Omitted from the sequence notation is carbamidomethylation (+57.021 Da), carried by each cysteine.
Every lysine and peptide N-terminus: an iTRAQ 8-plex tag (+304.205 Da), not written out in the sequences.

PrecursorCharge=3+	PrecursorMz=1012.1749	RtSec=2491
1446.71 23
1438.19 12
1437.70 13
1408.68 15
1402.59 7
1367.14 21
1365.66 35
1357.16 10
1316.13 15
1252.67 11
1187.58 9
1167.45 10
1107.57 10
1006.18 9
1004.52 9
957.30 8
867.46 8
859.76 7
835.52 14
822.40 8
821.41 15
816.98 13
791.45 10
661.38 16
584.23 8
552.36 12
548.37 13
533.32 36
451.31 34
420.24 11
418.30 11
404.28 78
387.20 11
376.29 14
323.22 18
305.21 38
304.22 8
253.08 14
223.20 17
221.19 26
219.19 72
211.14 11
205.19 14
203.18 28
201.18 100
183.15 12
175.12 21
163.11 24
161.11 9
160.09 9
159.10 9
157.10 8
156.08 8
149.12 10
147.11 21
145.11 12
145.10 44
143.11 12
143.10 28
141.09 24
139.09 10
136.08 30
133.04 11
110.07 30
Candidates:
1. VEQCGGCCFGPLLTCRPSVTK: 0.90
PTMs: only the fixed ones; Molecular formula: C114[13C]14H212N36[15N]2O38S4; Monoisotopic mass: 3033.5118 Da; Precursor mass error: -2.9 ppm; Explained intensity: 24%; Protein's organism: Penaeus vannamei; Measured neutral mass: 3033.503 Da; Stretches of unproven order: G5-F9, G10-R16, P17-V19
What each peak is: immonium C(cam) (133.04); a1 (376.29); b1 (404.28); y1 (451.31); b2 (533.32); y2 (552.36); b3 (661.38); y12^2 (816.98); b4 (821.41); y5 (835.52); p-H2O^3 (1006.18); y17^2 (1107.57); y18^2 (1187.58); y20^2 (1316.13); b9 (1402.59)

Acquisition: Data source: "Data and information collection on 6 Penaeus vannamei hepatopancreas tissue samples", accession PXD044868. Organism: Penaeus vannamei. Sample conditions: material: hepatopancreas; treatment: white spot syndrome virus infection; time: 12 h post infection. Enzyme: trypsin. Run on Q Exactive HF.